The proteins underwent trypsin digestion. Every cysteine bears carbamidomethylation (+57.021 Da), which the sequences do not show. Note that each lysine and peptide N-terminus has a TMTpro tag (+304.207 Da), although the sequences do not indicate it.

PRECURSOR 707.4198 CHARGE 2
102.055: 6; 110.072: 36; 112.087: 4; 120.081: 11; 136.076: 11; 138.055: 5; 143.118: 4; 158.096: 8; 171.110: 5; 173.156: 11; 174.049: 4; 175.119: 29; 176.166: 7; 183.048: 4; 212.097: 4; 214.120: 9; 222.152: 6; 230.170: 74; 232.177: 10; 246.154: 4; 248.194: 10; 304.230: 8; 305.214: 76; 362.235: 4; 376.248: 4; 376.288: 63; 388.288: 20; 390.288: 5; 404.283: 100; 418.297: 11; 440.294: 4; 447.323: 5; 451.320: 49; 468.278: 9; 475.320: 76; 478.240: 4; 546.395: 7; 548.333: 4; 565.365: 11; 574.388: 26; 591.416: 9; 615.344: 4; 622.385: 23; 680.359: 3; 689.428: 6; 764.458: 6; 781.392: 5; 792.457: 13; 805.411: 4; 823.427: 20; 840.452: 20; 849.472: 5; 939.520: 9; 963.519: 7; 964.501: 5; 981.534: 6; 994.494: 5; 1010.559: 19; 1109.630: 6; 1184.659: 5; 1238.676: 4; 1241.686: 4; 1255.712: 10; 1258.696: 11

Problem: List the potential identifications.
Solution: VAVW(diox)GNK, probability 0.90

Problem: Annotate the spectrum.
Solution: 305.21 whole tag | 376.29 a1 | 404.28 b1 | 447.32 a2 | 451.32 y1 | 475.32 b2 | 546.40 a3 | 548.33 y2-NH3 | 565.37 y2 | 574.39 b3 | 622.39 y3 | 764.46 a4 | 792.46 b4 | 823.43 y4-NH3 | 840.45 y4 | 849.47 b5 | 939.52 y5 | 963.52 b6 | 1010.56 y6